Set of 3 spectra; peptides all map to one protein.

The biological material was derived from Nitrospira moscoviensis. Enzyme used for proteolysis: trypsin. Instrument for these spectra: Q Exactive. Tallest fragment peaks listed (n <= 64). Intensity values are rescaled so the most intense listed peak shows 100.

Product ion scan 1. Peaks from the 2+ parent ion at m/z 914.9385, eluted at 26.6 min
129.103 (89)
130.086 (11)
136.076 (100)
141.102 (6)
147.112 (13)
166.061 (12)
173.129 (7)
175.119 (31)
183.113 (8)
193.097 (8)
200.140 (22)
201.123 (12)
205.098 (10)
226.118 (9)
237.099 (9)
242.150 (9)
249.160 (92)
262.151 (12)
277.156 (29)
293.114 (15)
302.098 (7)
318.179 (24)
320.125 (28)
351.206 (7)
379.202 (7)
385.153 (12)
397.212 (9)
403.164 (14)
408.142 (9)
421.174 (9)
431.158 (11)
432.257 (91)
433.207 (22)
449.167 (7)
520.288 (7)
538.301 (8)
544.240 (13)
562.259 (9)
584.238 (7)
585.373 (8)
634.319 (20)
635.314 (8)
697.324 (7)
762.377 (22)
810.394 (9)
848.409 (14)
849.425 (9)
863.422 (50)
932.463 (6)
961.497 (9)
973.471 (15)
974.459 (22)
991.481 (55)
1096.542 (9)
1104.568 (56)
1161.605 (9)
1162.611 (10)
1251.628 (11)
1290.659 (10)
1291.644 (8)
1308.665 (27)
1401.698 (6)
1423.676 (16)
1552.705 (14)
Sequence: LYEDGFIQTQSDGLSR [secure]
Fragment matches: {"imm(Y)": 136.076, "internal LS-CO": 173.129, "y1": 175.119, "internal LS-H2O": 183.113, "internal LS": 201.123, "internal GF": 205.098, "internal IQ": 242.150, "a2": 249.160, "y2": 262.151, "b2": 277.156, "internal YE": 293.114, "internal EDG": 302.098, "internal DGF": 320.125, "internal YED": 408.142, "y4": 432.257, "internal DGFI": 433.207, "internal EDGF": 449.167, "y6": 634.319, "y7": 762.377, "y8": 863.422, "y9-H2O": 973.471, "y9-NH3": 974.459, "y9": 991.481, "y10": 1104.568, "y11": 1251.628, "y12-H2O": 1290.659, "y12-NH3": 1291.644, "y12": 1308.665, "y13": 1423.676}

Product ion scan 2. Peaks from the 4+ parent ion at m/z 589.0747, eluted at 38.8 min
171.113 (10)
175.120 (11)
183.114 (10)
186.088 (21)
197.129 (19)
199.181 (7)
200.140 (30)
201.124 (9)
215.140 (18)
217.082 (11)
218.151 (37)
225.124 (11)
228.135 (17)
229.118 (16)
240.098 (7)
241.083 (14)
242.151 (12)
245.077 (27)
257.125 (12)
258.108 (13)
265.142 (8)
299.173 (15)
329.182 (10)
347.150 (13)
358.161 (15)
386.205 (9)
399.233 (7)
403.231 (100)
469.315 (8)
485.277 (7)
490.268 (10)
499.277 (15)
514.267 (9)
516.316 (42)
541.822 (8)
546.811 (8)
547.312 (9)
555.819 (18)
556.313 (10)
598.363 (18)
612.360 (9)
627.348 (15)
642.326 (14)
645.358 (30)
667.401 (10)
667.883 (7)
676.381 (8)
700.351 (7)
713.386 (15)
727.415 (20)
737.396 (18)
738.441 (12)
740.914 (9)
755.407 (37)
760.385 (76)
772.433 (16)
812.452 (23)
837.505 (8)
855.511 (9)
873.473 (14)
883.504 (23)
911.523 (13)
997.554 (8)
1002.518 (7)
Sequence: ELRDQLKNILQELDEIGQAK [secure]
Fragment matches: {"internal IG": 171.113, "internal GQ": 186.088, "y2-H2O": 200.140, "y2-NH3": 201.124, "a2": 215.140, "internal DE-CO": 217.082, "y2": 218.151, "b2-H2O": 225.124, "internal NI": 228.135, "internal LD": 229.118, "internal QE-H2O": 240.098, "internal QL": 242.151, "internal DE": 245.077, "internal GQA": 257.125, "internal QE": 258.108, "internal IGQ": 299.173, "y3-NH3": 329.182, "internal ELD": 358.161, "y4-NH3": 386.205, "b3": 399.233, "y4": 403.231, "internal LKNI": 469.315, "internal DQLK": 485.277, "b8-H2O²⁺": 490.268, "b8²⁺": 499.277, "b4": 514.267, "y5": 516.316, "b9-H2O²⁺": 546.811, "b9-NH3²⁺": 547.312, "b9²⁺": 555.819, "b10²⁺": 612.360, "y6-H2O": 627.348, "b5": 642.326, "y6": 645.358, "b11-NH3²⁺": 667.883, "a6": 727.415, "b6-H2O": 737.396, "b12²⁺": 740.914, "b6": 755.407, "y7": 760.385, "a7": 855.511, "y8": 873.473, "b7": 883.504, "b8": 997.554, "y9": 1002.518}

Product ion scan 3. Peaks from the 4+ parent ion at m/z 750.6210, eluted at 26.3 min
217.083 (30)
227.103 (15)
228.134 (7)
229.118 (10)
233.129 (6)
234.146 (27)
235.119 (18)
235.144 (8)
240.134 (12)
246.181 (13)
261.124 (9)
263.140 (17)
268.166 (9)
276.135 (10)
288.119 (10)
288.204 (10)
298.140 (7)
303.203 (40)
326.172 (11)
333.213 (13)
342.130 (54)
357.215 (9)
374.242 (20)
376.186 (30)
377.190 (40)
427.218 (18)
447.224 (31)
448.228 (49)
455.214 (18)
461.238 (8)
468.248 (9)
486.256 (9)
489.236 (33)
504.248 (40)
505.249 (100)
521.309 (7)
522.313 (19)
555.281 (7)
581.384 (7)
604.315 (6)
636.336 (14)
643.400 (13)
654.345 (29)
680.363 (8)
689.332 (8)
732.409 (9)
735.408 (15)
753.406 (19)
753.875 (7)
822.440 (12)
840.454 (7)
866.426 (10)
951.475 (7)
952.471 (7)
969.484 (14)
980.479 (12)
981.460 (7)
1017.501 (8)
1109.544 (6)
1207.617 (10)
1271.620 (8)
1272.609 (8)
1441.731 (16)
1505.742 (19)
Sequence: EKVEPAVSEAPEDIPHYELADM(ox)SIVSK [secure]
Fragment matches: {"y2": 234.146, "b4-NH3²⁺": 235.119, "b2-H2O": 240.134, "internal PAV": 268.166, "internal SEA": 288.119, "internal EPA": 298.140, "internal VEP": 326.172, "y3": 333.213, "internal PED": 342.130, "b3": 357.215, "internal M(ox)SIV": 447.224, "internal PEDI": 455.214, "b4-H2O": 468.248, "b4": 486.256, "internal PAVSEA": 555.281, "b6-H2O": 636.336, "b6": 654.345, "y6": 680.363, "b7-H2O": 735.408, "b7": 753.406, "b8-H2O": 822.440, "b8": 840.454, "y8": 866.426, "b9-H2O": 951.475, "b9-NH3": 952.471, "b9": 969.484, "y17²⁺": 980.479, "y11-CH4SO": 1207.617, "y11": 1271.620, "y13-CH4SO": 1441.731, "y13": 1505.742}

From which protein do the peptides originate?
Putative TonB-dependent receptor (NITMOv2_0554, A0A0K2G7T3).

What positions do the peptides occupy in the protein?
ELRDQLKNILQELDEIGQAK (69-88), EKVEPAVSEAPEDIPHYELADMSIVSK (103-129), LYEDGFIQTQSDGLSR (197-212).

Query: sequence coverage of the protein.
Together they cover 63 out of 796 residues (8%).